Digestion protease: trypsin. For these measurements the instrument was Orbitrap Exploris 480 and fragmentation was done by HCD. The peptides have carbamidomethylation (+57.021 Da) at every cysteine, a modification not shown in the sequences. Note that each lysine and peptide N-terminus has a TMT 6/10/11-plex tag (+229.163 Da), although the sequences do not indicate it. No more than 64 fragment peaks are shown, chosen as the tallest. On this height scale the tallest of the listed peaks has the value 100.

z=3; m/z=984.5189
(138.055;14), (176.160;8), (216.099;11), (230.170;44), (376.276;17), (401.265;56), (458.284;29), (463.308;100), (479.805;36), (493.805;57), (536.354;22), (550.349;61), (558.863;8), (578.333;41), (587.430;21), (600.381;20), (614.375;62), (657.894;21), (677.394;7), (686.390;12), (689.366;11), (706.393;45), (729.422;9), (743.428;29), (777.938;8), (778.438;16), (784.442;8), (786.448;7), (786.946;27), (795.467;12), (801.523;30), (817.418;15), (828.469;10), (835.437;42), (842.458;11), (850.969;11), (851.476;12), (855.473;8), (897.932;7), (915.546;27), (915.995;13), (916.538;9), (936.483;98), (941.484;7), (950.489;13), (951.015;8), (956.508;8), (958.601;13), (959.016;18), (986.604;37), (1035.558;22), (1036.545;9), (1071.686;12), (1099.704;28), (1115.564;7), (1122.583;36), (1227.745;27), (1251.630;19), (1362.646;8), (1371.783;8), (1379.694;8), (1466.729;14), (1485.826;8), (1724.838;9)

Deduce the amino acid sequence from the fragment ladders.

Precursor m/z 984.5189, charge 3+, neutral mass 2950.535 Da.

For the y series, read from the C-terminus and start from water plus a proton (19.018):
y1 376.276: +357.258 = K(+229.16)
y2 463.308: +87.032 = S
y3 578.333: +115.025 = D
y4 706.393: +128.060 = Q
y5 835.437: +129.044 = E
y6 936.483: +101.046 = T
y7 1035.558: +99.075 = V
y8 1122.583: +87.025 = S
y9 1251.630: +129.047 = E
y10 1379.694: +128.064 = Q
y11 1466.729: +87.035 = S
y ion 1724.838: +258.109 = a stretch that the mass alone does not identify
What remains between the final y ion and the whole peptide (MH+)? 1226.70 = a stretch that the mass alone does not identify

b ladder from the N-terminus, baseline proton = 1.007:
b1 587.430: +586.423 = K(+229.16) with the terminal +229.16
b3 801.523: +214.093 = a gap that fits D + V (order open)
b5 986.604: +185.081 = a gap that fits A + N, or G + Q (order open)
b6 1099.704: +113.100 = L/I
b7 1227.745: +128.041 = Q
b9 1371.783: +144.038 = a gap that fits G + S (order open)
b10 1485.826: +114.043 = N

Together the steps give K<gap 214.093><gap 185.081>LQ<gap 144.038>NSQESVTEQDSK, with each open stretch written as its mass. I and L are not distinguished.

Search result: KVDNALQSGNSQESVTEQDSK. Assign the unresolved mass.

- VD: calculated 214.095, observed 214.093
- NA: calculated 185.080, observed 185.081
- SG: calculated 144.053, observed 144.038
Total: 2950.545 Da calculated, 2950.535 Da from the precursor.

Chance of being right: 0.99
Fragment assignments: {"y1 +K": 376.276, "y2 +S": 463.308, "y3 +D": 578.333, "y4 +Q": 706.393, "y5 +E": 835.437, "y6 +T": 936.483, "y7 +V": 1035.558, "y8 +S": 1122.583, "y9 +E": 1251.630, "y10 +Q": 1379.694, "y11 +S": 1466.729, "y14 +SGN": 1724.838, "b1 +K": 587.430, "b3 +VD": 801.523, "b3(2+)": 401.265, "b4(2+) +N": 458.284, "b5 +A": 986.604, "b5(2+)": 493.805, "b6 +L": 1099.704, "b6(2+)": 550.349, "b7 +Q": 1227.745, "b7(2+)": 614.375, "b8(2+) +S": 657.894, "b9 +G": 1371.783, "b10 +N": 1485.826, "b10(2+)": 743.428, "b11(2+) +S": 786.946, "b12(2+) +Q": 850.969, "b14(2+) +ES": 959.016, "y4-NH3": 689.366, "y5-H2O": 817.418, "y10-NH3": 1362.646, "b9-H2O(2+)": 677.394, "b11-H2O(2+)": 777.938, "b11-NH3(2+)": 778.438, "b12-NH3(2+)": 842.458, "b14-NH3(2+)": 950.489, "a6": 1071.686, "internal QS": 216.099, "tag ion": 230.170, "b12(2+) isotope": 851.476}